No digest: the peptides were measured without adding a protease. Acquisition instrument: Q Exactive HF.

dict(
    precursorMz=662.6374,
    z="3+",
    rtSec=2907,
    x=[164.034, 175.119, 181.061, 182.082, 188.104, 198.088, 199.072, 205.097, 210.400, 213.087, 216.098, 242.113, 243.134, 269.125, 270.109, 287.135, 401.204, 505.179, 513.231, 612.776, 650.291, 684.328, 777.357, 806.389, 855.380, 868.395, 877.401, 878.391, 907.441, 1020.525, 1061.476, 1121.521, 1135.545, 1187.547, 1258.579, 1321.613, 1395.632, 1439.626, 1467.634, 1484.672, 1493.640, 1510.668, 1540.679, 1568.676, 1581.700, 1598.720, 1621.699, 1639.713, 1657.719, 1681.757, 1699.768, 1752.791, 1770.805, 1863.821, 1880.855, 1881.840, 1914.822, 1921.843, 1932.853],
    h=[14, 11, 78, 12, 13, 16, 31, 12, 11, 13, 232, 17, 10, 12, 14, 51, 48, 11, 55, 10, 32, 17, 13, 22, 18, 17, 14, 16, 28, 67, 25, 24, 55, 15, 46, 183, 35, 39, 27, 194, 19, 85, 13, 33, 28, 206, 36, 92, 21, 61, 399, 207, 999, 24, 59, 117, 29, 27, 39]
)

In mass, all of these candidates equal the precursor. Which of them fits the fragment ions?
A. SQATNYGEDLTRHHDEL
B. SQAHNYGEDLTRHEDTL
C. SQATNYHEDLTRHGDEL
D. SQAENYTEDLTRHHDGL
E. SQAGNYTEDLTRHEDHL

A
Count the b and y ions that match: 13 for A, 4 for B, 8 for C, 4 for D and 10 for E.

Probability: 0.99
Fragment matches: 513.23 y4; 650.29 y5; 806.39 y6; 907.44 y7; 1020.53 y8; 1135.55 y9; 1321.61 y11; 1484.67 y12; 1598.72 y13; 1699.77 y14; 1770.81 y15; 216.10 b2; 287.14 b3; 243.13 y2-H2O; 1581.70 y13-NH3; 1681.76 y14-H2O; 1752.79 y15-H2O; 877.40 y15-NH3 2+; 1880.86 y16-H2O; 1881.84 y16-NH3; 198.09 b2-H2O; 199.07 b2-NH3; 269.13 b3-H2O; 270.11 b3-NH3; 188.10 a2